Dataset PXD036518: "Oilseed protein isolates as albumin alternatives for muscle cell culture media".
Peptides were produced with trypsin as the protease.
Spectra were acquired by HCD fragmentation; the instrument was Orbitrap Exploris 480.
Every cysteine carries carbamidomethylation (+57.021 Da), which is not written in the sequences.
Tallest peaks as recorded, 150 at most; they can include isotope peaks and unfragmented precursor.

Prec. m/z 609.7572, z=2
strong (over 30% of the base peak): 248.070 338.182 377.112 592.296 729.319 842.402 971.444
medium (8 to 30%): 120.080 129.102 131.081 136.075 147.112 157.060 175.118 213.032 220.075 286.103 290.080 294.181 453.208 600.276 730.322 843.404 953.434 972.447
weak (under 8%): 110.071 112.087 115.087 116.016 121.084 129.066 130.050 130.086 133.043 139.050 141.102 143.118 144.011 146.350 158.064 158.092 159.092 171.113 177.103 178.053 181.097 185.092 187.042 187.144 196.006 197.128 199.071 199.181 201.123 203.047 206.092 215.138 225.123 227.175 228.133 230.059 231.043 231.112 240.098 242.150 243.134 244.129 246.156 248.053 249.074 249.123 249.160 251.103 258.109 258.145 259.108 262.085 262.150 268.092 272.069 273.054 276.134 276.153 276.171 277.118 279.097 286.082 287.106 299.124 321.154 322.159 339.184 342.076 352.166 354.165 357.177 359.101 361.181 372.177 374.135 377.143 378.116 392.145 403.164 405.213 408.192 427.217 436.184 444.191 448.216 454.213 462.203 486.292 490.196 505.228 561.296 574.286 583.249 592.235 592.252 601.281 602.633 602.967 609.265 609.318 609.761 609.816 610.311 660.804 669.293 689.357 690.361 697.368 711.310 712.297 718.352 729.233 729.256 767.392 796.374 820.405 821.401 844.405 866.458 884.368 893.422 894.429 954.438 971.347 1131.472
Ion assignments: 175.118 (y1), 338.182 (y2), 453.208 (y3), 600.276 (y4), 729.319 (y5), 842.402 (y6), 971.444 (y7), 1131.472 (y8), 248.070 (b2), 377.112 (b3), 490.196 (b4), 158.092 (y1-NH3), 321.154 (y2-NH3), 436.184 (y3-NH3), 583.249 (y4-NH3), 711.310 (y5-H2O), 712.297 (y5-NH3), 953.434 (y7-H2O), 230.059 (b2-H2O), 359.101 (b3-H2O), 220.075 (a2), 462.203 (a4), 609.761 (parent++), 215.138 (EI-CO internal), 225.123 (EI-H2O internal), 243.134 (EI internal), 249.123 (EF-CO internal), 251.103 (DY-CO internal), 259.108 (EF-H2O internal), 262.085 (CE-CO internal), 272.069 (CE-H2O internal), 277.118 (EF internal), 279.097 (DY internal), 290.080 (CE internal), 354.165 (EIE-H2O internal), 372.177 (EIE internal), 374.135 (EFD-H2O internal), 392.145 (EFD internal), 403.164 (CEI internal), 505.228 (IEFD internal), 112.087 (immonium R-NH3), 120.080 (immonium F), 133.043 (immonium C(cam)), 136.075 (immonium Y), 121.084 (immonium F isotope), 249.074 (b2 isotope), 322.159 (y2-NH3 isotope), 339.184 (y2 isotope), 378.116 (b3 isotope), 454.213 (y3 isotope), 601.281 (y4 isotope), 730.322 (y5 isotope), 843.404 (y6 isotope), 844.405 (y6 2nd isotope), 954.438 (y7-H2O isotope), 972.447 (y7 isotope)
Peptide call: SCEIEFDYR
How sure: confident, 99%
Modified residues: only the fixed ones | Formula: C52H75N13O19S | Backbone bonds with an ion: 8 of 8 | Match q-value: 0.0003 | Measured neutral mass: 1217.500 Da | Residues the ladder does not order: none